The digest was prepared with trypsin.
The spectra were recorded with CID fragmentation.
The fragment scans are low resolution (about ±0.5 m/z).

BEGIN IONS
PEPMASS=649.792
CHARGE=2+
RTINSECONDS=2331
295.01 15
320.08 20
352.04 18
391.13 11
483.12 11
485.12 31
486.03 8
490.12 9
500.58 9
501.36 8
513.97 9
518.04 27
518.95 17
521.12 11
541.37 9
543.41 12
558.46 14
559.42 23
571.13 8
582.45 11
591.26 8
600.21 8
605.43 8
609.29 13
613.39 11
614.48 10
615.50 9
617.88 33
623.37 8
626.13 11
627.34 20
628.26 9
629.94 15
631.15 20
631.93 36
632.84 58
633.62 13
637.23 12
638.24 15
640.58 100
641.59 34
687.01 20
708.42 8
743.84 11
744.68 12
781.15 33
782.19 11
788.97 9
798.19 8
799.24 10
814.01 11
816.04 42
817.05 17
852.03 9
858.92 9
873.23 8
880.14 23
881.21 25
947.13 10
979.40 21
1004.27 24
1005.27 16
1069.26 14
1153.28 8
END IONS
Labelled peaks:
485.12 y(5)
600.21 y(6) +D
687.01 y(7) +S
816.04 y(8) +E
947.13 y(9) +M
1004.27 y(10) +G
295.01 b(2) +M(ox)F
352.04 b(3) +G
483.12 b(4) +M
814.01 b(7) +ESD
798.19 y(8)-H2O
799.24 y(8)-NH3
640.58 p-H2O(2+)
486.03 y(5) iso1
817.05 y(8) iso1
1005.27 y(10) iso1
Rank 1: M(ox)FGMESDPAAVK
Posterior probability: 0.98
Other contenders: none close
Modified residues: oxidation on M1 | Theoretical neutral mass: 1297.5683 Da | Intensity explained: 32%